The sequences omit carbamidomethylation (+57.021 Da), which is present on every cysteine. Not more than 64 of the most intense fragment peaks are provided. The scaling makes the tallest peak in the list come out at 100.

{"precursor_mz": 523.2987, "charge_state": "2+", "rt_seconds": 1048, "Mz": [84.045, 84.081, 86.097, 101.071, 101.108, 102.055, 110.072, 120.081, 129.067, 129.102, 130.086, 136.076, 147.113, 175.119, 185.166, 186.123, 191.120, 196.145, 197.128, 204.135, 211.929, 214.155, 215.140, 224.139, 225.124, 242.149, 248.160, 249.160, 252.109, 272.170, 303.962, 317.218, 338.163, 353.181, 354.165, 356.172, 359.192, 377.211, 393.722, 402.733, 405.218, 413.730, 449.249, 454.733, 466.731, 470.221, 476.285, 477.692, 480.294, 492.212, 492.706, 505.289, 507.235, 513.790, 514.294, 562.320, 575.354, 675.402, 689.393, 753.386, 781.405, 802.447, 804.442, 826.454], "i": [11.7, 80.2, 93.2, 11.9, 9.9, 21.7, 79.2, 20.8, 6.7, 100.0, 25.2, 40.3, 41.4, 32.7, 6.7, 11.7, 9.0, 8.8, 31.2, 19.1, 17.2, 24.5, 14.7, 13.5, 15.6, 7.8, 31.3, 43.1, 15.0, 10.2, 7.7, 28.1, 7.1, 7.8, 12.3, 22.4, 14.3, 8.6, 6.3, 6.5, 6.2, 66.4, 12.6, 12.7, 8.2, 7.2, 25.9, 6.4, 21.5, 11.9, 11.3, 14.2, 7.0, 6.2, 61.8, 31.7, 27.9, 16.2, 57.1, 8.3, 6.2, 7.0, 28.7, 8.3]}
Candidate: QLELGKETK
Certainty: almost certain, 99%
Runners-up: none close
Mods: none | Formula: C45H80N12O16 | Bonds covered: 6 of 8 | Species: Mus musculus | Residues the ladder does not order: Q1-L2, K6-E7
What each peak is: 84.045 immonium E-H2O | 84.081 immonium K-NH3 | 86.097 immonium L/I | 101.071 a1 | 101.108 immonium K | 102.055 immonium E | 129.102 y1-H2O | 130.086 y1-NH3 | 147.113 y1 | 214.155 a2 | 224.139 b2-H2O | 225.124 b2-NH3 | 242.149 b2 | 248.160 y2 | 353.181 b3-H2O | 354.165 b3-NH3 | 359.192 y3-H2O | 393.722 y7-H2O++ | 402.733 y7++ | 505.289 y4 | 514.294 prec-H2O++ | 562.320 y5 | 675.402 y6 | 781.405 b7-NH3 | 804.442 y7
Probable co-eluting peptide: FAHNVVTTR/2 at m/z 522.78, with 175.119 y1 | 356.172 b3 | 377.211 y3 | 476.285 y4 | 575.354 y5 | 689.393 y6 | 826.454 y7

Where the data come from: The sample was taken from Mus musculus. The protein sample was treated with trypsin for digestion. Acquisition details: instrument Q Exactive HF, fragmentation HCD.